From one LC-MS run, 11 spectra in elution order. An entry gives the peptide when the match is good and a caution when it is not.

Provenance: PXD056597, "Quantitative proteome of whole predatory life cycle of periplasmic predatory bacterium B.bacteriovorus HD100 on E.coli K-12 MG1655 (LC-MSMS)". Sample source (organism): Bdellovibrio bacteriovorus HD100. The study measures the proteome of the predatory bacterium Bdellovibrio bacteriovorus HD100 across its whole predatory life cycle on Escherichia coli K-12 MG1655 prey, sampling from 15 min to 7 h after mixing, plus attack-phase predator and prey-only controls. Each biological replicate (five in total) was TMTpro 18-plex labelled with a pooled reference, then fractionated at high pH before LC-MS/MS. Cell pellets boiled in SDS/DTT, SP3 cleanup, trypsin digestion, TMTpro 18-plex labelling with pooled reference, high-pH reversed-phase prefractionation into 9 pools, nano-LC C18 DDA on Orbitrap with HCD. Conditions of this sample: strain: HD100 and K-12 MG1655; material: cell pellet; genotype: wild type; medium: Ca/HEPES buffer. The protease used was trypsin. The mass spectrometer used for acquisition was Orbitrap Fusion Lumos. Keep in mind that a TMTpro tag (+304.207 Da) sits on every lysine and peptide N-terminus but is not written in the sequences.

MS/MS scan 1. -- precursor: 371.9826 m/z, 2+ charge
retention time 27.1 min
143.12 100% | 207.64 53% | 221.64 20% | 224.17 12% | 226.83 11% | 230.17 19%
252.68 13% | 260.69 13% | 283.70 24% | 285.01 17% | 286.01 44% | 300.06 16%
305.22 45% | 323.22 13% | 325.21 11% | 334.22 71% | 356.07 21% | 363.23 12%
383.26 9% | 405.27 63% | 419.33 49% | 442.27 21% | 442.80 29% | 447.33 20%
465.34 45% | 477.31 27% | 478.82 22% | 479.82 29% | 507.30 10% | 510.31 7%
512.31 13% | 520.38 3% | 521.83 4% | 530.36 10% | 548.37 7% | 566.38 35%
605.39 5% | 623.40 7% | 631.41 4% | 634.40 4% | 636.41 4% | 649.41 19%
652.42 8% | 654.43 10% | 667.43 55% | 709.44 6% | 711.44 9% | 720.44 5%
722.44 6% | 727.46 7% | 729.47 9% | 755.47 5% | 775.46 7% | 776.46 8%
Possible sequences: none found
Measured neutral mass: 741.951 Da

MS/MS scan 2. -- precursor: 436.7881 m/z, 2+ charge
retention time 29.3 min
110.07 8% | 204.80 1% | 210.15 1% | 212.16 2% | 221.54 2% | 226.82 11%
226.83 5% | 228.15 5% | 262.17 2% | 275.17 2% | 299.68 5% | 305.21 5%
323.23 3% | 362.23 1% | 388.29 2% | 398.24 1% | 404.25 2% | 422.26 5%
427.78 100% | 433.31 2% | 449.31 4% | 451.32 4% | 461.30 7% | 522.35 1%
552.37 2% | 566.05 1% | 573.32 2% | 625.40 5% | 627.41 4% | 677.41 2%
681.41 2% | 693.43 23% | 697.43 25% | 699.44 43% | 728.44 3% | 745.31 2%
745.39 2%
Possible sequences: no reliable match
Measured neutral mass: 871.562 Da

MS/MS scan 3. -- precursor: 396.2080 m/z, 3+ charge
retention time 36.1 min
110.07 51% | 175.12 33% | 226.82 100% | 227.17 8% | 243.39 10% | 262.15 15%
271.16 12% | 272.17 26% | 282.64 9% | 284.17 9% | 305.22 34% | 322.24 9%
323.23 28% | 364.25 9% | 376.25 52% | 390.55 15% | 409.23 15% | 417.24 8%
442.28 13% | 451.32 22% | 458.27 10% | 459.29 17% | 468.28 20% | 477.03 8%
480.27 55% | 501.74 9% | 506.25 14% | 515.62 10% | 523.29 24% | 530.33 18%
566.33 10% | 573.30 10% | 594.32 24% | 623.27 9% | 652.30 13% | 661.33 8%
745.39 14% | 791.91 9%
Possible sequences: unassigned
Measured neutral mass: 1185.602 Da

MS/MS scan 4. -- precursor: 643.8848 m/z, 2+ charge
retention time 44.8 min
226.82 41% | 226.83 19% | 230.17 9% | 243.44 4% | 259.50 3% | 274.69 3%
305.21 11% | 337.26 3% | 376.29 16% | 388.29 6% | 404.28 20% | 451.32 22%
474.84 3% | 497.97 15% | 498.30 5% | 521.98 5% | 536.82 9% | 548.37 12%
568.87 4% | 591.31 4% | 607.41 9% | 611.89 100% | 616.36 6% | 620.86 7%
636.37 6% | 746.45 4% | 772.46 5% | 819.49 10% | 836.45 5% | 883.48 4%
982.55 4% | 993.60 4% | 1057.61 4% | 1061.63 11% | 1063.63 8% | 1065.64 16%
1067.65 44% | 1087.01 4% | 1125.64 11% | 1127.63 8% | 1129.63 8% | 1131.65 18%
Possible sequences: no confident match
Measured neutral mass: 1285.755 Da

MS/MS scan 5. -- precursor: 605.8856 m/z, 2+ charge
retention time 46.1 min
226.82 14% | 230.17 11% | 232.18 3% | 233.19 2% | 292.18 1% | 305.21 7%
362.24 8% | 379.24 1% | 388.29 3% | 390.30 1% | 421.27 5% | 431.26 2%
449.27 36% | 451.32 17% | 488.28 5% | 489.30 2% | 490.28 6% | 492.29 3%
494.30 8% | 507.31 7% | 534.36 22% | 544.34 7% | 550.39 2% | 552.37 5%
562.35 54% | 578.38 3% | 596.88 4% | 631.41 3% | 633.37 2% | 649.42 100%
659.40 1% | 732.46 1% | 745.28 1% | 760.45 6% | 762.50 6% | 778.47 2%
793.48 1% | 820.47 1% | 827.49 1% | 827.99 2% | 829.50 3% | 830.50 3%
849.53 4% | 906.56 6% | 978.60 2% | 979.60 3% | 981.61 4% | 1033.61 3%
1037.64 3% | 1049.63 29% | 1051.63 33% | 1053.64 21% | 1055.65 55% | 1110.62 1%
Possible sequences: no reliable match
Measured neutral mass: 1209.757 Da

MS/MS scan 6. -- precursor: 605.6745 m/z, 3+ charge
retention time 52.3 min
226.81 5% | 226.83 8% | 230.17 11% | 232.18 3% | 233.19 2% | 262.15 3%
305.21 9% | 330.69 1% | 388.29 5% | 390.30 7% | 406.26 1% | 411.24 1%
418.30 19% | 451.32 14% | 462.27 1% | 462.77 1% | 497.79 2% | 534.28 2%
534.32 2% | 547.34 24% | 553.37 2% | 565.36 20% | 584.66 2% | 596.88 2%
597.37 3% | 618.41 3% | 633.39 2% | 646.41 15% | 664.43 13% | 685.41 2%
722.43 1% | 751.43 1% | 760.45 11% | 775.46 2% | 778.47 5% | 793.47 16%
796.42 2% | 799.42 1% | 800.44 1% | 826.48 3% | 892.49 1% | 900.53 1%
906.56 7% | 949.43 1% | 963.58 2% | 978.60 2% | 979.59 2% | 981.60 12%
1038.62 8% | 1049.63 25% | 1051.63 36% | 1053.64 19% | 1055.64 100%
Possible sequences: unidentified
Measured neutral mass: 1814.002 Da

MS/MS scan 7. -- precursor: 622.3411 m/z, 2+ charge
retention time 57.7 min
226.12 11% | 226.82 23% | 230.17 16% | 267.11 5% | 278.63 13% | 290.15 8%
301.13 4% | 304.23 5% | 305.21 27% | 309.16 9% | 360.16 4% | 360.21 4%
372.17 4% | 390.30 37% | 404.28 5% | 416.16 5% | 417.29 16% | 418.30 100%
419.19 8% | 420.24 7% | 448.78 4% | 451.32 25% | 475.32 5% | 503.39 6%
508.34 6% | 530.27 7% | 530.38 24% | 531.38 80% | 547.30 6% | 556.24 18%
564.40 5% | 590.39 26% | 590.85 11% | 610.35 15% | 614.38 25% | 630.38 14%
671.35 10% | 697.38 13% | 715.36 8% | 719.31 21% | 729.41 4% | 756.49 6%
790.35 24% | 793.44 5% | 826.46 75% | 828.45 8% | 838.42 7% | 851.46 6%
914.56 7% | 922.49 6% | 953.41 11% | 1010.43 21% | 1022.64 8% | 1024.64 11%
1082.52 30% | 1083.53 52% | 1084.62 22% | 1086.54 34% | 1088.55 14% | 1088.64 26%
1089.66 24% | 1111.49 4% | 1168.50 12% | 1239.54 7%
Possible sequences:
1. TGFSPGAFR 0.75
Measured neutral mass: 1242.668 Da
Labelled peaks: 547.30 = y5; 838.42 = y8; 610.35 = b3; 697.38 = b4; 851.46 = b6; 922.49 = b7; 530.27 = y5-17; 309.16 = y6-17^2; 305.21 = cleaved tag

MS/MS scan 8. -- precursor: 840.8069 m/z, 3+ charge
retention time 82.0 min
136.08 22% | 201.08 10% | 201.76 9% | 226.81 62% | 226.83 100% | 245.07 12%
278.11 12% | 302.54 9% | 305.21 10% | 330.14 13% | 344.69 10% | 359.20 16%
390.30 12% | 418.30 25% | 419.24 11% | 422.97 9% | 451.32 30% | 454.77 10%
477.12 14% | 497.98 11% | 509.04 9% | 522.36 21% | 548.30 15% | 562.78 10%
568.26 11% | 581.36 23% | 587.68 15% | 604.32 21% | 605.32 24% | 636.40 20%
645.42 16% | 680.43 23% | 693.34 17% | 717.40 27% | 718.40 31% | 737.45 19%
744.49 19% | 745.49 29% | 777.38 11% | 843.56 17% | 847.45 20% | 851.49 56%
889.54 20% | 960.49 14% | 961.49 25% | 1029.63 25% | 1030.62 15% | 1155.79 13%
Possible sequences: no reliable match
Measured neutral mass: 2519.399 Da

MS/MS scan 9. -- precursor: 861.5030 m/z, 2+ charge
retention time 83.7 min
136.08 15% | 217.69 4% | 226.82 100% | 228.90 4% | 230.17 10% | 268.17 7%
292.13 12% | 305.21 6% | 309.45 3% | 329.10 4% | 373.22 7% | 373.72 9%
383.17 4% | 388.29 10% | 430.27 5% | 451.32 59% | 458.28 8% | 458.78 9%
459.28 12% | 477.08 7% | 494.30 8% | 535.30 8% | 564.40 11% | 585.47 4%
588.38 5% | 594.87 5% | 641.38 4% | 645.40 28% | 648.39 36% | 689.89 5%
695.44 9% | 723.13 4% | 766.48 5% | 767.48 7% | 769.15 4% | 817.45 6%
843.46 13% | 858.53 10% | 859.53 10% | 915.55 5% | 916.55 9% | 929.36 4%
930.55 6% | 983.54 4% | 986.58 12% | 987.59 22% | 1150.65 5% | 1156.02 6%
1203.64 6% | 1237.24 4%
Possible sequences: no peptide assigned
Measured neutral mass: 1720.991 Da
Several fragments fit a peptide of similar m/z: TELPIGAYQVSGEYAMIK (3+, m/z 860.14): 451.32 = y1; 535.30 = b2; 564.40 = y2; 648.39 = b3; 695.44 = y3; 766.48 = y4; 858.53 = b5; 915.55 = b6; 986.58 = b7

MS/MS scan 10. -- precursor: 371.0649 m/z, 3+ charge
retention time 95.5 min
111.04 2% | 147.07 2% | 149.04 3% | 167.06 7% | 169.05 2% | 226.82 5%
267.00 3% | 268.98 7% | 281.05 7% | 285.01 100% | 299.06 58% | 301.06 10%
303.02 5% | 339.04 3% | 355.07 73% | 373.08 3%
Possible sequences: unassigned
Measured neutral mass: 1110.173 Da

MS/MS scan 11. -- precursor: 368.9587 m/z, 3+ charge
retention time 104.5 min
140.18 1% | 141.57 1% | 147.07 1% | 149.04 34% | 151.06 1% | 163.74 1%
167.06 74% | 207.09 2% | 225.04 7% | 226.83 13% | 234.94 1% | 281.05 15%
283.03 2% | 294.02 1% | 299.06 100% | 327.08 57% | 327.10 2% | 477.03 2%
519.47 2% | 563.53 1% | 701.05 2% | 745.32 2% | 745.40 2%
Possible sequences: none found
Measured neutral mass: 1103.854 Da